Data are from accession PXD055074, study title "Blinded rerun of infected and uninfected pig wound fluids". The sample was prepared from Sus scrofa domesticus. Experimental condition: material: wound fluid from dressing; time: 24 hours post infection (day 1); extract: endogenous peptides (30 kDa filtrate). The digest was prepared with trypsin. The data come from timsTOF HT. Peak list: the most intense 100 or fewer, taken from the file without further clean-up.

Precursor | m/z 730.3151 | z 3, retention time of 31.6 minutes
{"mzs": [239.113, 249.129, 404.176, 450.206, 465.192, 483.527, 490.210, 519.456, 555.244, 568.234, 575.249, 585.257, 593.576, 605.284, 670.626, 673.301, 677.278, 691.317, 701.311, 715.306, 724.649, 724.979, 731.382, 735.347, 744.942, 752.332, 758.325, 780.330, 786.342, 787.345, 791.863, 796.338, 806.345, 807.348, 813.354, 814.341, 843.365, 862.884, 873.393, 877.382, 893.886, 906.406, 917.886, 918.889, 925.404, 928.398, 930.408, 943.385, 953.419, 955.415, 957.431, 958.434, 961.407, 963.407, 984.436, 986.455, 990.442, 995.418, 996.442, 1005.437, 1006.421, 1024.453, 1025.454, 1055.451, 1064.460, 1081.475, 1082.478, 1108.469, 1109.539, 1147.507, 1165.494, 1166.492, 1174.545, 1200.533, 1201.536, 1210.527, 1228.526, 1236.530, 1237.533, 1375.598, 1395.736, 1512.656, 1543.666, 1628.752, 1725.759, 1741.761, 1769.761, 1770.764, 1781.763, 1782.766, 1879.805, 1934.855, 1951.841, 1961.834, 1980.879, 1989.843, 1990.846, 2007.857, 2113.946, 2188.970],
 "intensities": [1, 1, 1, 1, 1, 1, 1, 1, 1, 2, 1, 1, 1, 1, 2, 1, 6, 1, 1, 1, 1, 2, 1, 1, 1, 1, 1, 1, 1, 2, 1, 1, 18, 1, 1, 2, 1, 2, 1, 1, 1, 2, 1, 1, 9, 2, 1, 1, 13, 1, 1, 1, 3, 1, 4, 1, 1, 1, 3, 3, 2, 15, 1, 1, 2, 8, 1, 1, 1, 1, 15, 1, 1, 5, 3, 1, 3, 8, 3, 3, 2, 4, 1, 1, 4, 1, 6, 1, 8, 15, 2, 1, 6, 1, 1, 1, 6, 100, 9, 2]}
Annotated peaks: 465.192 = y4, 677.278 = y6 +PD, 814.341 = y7 +H, 961.407 = y8 +F, 1108.469 = y9 +F, 1165.494 = y10 +G, 1236.530 = y11 +A, 239.113 = b2 +TH, 450.206 = b5 +PGG, 691.317 = b8 +PGS, 806.345 = b9 +D, 953.419 = b10 +F, 1024.453 = b11 +A, 1081.475 = b12 +G, 1228.526 = b13 +F, 1375.598 = b14 +F, 1512.656 = b15 +H, 862.884 = b17++ +PD, 1781.763 = b18 +G, 2007.857 = b20 +PE, 796.338 = y7-H2O, 943.385 = y8-H2O, 673.301 = b8-H2O, 1006.421 = b11-H2O, 1210.527 = b13-H2O, 1989.843 = b20-H2O, 995.418 = b20-H2O++, 724.649 = p-NH3+++, 575.249 = PGSDFA internal, 724.979 = p-NH3+++ 13C, 807.348 = b9 13C, 1025.454 = b11 13C, 1082.478 = b12 13C, 1166.492 = y10 13C, 1237.533 = y11 13C, 1782.766 = b18 13C
Peptide: THPGGPGSDFAGFFHPDGPEY
Match confidence: secure, 99%
Modified residues: none
Elemental formula: C101H129N25O31
Mass error: -2.4 ppm
Matched intensity: 69%
Backbone bonds with an ion: 13 of 20
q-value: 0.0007
Cleavage: one end was not made by the enzyme
Stretches of unproven order: T1-H2, P3-G5, P6-S8, P16-D17, P19-E20